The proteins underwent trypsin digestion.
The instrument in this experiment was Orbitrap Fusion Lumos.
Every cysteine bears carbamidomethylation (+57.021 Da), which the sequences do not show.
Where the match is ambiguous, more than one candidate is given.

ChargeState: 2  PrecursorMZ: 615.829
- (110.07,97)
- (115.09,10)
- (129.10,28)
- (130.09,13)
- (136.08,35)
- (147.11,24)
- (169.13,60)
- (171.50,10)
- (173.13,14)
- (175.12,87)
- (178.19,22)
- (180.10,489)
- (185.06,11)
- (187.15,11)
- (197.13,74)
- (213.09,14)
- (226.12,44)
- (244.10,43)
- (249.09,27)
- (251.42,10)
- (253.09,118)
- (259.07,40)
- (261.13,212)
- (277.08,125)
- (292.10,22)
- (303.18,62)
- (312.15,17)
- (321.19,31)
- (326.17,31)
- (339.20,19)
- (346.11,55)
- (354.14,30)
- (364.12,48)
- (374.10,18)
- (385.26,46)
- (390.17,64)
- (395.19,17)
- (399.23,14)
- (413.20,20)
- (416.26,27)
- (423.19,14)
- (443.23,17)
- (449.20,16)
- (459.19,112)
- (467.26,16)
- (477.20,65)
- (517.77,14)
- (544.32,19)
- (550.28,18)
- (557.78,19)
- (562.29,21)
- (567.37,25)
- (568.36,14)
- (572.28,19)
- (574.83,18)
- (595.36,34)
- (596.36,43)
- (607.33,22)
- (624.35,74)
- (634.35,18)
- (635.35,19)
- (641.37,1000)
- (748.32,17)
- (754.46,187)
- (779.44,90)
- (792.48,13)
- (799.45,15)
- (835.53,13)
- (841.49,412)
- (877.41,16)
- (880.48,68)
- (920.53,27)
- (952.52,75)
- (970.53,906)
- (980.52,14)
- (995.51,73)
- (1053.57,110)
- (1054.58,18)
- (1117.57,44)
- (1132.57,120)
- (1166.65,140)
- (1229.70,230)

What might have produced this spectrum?
IM[Oxidation]ESLPQIQR, probability 0.99

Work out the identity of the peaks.
ion	m/z
y1	175.12
b2-CH4SO	197.13
internal PQ	226.12
internal M[Oxidation]E-CO	249.09
internal M[Oxidation]E-H2O	259.07
b2	261.13
internal M[Oxidation]E	277.08
y2	303.18
y5++	321.19
b3-CH4SO	326.17
internal LPQ	339.20
internal M[Oxidation]ES-H2O	346.11
internal M[Oxidation]ES	364.12
b3	390.17
y3-NH3	399.23
b4-CH4SO	413.20
y3	416.26
a4	449.20
b4-H2O	459.19
internal PQIQ	467.26
b4	477.20
y4	544.32
y9-H2O++	550.28
b5-H2O	572.28
y5-NH3	624.35
y5	641.37
y6	754.46
y7	841.49
y8-H2O	952.52
y8	970.53
y9-CH4SO	1053.57
y9	1117.57

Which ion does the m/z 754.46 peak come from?
At m/z 754.46 the ion is y6, which denotes the last 6 residues (LPQIQR), charge 1+.

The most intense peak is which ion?
Ion y5 is the peak at m/z 641.37: the last 5 residues (PQIQR), charge 1+.